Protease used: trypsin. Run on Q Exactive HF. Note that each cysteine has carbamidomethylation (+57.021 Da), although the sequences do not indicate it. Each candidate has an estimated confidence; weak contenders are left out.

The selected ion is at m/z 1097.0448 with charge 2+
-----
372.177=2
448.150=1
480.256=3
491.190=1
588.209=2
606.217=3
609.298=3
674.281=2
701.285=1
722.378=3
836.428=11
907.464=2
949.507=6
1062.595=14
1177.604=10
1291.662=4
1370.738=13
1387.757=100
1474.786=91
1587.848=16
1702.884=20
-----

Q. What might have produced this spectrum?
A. ASM(ox)GQDISPIDLINIESFAR [0.99]

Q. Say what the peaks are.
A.
internal-M(ox)GQD 448.150
y4 480.256
b5 491.190
b6-H2O 588.209
b6 606.217
y5 609.298
b7-H2O 701.285
y6 722.378
y7 836.428
y16-NH3^2 907.464
y8 949.507
y9 1062.595
y10 1177.604
y12-NH3 1370.738
y12 1387.757
y13 1474.786
y14 1587.848
y15 1702.884

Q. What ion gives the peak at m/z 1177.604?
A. Ion y10 is the peak at m/z 1177.604: the last 10 residues (DLINIESFAR), charge 1+.

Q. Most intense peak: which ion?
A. m/z 1387.757 represents y12, namely the last 12 residues (PIDLINIESFAR), charge 1+.

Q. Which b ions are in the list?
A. b5 and b6.

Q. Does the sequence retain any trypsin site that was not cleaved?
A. The peptide contains none.